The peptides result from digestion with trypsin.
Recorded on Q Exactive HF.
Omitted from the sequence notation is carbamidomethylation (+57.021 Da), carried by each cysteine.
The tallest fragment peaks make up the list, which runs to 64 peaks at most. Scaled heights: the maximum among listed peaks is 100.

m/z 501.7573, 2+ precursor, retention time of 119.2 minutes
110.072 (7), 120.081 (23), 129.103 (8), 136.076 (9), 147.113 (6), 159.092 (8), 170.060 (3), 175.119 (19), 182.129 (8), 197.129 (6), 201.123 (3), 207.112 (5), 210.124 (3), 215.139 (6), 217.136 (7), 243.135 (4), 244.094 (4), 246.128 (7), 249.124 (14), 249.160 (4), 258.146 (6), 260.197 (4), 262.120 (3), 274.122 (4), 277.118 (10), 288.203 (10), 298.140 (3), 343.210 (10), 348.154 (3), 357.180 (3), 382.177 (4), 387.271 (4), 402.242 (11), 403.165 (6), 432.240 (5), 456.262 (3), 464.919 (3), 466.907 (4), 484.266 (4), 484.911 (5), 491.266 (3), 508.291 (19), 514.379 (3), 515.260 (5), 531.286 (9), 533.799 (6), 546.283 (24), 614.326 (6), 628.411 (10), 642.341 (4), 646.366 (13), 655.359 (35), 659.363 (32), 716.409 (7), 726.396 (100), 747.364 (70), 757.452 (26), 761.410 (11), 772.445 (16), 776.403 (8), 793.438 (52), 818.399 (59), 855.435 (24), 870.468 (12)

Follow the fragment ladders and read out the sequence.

Precursor record: m/z 501.7573 | charge 2+ | neutral mass 1001.500 Da.

The y ions, taken from the C-terminus, build up from water plus a proton (19.018):
y1 175.119: +156.101 = R
y ion 508.291: +333.172 = an open gap
y ion 655.359: +147.068 = F
y ion 726.396: +71.037 = A
y ion 855.435: +129.039 = E
Between the last y ion and the whole peptide (MH+): 147.07 = F

b ladder from the N-terminus, baseline proton = 1.007:
b2 277.118: +276.111 = a gap, perhaps E + F
b3 348.154: +71.036 = A

Together the steps give FEAF(333.172 Da)R, with each open stretch written as its mass.

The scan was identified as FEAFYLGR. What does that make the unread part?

YLG accounts for the 333.172 gap (calc. 333.169).
Its calculated mass is 1001.497 Da, and the precursor gives 1001.500.

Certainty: 99%
Peak identities: 175.119 [y1+], 508.291 [y4+], 655.359 [y5+], 726.396 [y6+], 855.435 [y7+], 277.118 [b2+], 348.154 [b3+], 491.266 [y4-NH3+], 249.124 [a2+], 382.177 [internal AFY], 120.081 [Imm-F], 136.076 [Imm-Y]